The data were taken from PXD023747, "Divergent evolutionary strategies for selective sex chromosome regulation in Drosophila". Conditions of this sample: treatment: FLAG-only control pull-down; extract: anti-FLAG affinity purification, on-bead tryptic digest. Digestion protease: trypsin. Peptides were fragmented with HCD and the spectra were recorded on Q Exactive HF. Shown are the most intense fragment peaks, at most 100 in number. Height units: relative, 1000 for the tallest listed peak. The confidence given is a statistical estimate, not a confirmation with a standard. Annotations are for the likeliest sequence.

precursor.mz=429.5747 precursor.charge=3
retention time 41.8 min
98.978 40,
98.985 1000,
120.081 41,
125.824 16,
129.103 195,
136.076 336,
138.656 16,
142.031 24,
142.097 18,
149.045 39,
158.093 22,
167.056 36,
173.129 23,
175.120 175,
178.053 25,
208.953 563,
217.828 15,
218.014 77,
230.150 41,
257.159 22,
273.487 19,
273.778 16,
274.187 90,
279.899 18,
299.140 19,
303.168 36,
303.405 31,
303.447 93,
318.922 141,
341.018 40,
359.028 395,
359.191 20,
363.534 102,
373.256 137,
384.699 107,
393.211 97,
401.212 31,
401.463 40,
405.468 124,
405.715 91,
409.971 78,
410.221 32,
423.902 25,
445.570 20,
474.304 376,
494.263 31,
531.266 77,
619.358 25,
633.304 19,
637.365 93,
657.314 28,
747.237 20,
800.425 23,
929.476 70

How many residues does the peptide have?
10 residues.

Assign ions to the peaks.
y1 +R	175.12
y2 +V	274.19
y3 +V	373.26
y4 +T	474.30
y5 +Y	637.37
y6 +Y	800.43
y7 +E	929.48
b2 +KT	230.15
y1-NH3	158.09
y2-NH3	257.16
y5-H2O	619.36
precursor-NH3^3	423.90
internal TKE	359.19
Y immonium	136.08

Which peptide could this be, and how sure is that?
KTKEYYTVVR
Reliability: high

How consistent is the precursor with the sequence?
Calculated m/z 429.5750 implies an error of -0.6 ppm.

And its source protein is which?
Uncharacterized protein, isoform A (Dvir\GJ14769, B4MEJ1), residues 1216 to 1225.

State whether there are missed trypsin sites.
Yes; the enzyme missed 2, after K1 and K3.